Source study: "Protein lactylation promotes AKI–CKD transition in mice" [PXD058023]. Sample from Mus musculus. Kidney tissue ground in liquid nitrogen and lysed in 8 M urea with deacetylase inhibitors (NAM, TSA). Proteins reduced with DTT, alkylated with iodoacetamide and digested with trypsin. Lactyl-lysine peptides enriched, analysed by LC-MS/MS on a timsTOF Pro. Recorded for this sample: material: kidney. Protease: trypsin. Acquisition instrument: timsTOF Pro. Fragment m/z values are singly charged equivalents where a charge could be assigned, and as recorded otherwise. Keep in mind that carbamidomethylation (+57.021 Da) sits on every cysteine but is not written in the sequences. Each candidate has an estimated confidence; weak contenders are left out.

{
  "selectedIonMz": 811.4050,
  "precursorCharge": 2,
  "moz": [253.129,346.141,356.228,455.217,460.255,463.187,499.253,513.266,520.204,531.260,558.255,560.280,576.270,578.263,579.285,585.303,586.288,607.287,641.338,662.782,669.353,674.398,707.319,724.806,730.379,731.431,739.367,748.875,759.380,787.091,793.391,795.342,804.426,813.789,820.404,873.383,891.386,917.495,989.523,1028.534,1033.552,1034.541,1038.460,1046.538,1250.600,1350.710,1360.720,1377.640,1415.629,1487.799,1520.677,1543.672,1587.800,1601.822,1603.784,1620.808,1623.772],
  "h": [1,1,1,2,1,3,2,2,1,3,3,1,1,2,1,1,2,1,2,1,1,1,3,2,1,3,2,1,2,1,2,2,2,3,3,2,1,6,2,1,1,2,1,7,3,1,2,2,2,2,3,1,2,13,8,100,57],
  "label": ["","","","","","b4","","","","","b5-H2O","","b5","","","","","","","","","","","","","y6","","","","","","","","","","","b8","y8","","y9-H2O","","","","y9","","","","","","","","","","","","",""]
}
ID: METTIEGEGEALK[hydroxyisobutyryl]K (unlikely); METTIEGEGEALKK[hydroxyisobutyryl] (unlikely)
The peaks do not settle the modification site.
Precursor neutral mass: 1620.795 Da